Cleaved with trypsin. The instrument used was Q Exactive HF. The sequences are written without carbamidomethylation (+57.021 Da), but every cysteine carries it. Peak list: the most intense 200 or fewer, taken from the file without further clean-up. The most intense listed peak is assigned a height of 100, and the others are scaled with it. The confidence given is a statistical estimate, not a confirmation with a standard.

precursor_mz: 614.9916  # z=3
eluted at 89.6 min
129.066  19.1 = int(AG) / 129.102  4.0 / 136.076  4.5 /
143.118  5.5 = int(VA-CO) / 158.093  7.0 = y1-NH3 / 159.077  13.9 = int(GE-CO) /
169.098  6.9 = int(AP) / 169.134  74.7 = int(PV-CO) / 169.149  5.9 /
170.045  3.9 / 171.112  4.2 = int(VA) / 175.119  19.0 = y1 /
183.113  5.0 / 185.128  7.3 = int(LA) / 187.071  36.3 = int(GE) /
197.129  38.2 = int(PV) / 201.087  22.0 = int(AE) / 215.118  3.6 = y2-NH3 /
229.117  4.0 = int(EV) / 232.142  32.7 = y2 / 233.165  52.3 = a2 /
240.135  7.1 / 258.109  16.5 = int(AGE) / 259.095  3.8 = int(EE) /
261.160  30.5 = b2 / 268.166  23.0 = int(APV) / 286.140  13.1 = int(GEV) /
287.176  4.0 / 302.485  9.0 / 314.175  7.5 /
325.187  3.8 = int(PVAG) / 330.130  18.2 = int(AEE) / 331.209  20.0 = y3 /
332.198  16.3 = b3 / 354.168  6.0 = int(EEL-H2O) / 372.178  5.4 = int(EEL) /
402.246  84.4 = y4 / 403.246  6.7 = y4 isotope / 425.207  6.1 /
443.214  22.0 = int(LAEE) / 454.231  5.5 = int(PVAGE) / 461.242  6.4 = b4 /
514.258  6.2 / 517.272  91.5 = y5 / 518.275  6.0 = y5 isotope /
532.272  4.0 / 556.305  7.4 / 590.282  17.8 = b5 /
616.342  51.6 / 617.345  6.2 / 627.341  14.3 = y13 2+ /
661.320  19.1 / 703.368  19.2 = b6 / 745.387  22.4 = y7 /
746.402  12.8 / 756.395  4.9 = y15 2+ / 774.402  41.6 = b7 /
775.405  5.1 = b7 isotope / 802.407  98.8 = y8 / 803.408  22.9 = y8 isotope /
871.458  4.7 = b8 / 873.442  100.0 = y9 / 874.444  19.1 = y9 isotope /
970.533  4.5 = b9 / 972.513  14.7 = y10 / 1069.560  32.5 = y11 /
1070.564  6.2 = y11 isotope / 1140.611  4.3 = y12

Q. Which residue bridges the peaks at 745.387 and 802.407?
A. The observed gap, 57.020, agrees with the residue mass of glycine (G), 57.021.

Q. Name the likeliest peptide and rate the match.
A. FLAEELAPVAGEVDAVGR
Match confidence: 0.99
Could also be: -

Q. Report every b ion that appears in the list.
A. b2, b3, b4, b5, b6, b7, b8 and b9.

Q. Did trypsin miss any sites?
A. None were missed.

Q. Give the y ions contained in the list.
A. y1, y2, y3, y4, y5, y7, y8, y9, y10, y11, y12, y13 and y15.

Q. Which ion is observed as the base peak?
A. The peak at m/z 873.442 is assigned to y9, which represents the last 9 residues (AGEVDAVGR), charge 1+.